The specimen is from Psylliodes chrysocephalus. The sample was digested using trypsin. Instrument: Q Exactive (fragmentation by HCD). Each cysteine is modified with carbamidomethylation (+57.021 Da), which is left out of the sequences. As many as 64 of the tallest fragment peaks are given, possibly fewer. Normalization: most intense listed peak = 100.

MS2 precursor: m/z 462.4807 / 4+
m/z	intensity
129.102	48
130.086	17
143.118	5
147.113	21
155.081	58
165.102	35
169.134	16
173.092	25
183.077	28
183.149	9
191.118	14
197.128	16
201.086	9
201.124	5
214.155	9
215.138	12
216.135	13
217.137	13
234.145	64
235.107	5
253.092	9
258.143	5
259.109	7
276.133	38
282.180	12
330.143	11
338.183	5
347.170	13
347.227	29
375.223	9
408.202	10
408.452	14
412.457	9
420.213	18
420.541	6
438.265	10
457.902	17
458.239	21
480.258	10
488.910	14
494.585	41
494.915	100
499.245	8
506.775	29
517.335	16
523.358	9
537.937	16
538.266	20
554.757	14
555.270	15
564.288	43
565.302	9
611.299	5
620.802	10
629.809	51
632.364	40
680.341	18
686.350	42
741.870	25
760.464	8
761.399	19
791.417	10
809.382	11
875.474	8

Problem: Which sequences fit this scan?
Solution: EAFQLMDHDKDGIISK
Conf.: confident, 99%

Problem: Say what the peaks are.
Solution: 234.145 = y2, 629.809 = y11^2, 129.102 = y1-H2O, 564.288 = y10^2, 686.350 = y12^2, 632.364 = y6, 276.133 = int. FQ, 506.775 = y9^2, 347.227 = y3, 183.077 = b2-H2O, 741.870 = y13-NH3^2, 173.092 = a2, 147.113 = y1, 458.239 = y12^3 13C, 420.213 = y11^3, 130.086 = y1-NH3, 457.902 = y12^3, 517.335 = y5, 347.170 = int. AFQ, 216.135 = y2-H2O, 330.143 = b3-H2O, 620.802 = y11-H2O^2, 201.086 = b2, 253.092 = int. DH, 875.474 = y8, 760.464 = y7, 338.183 = y9^3, 201.124 = int. IS

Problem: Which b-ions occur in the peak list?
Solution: b2.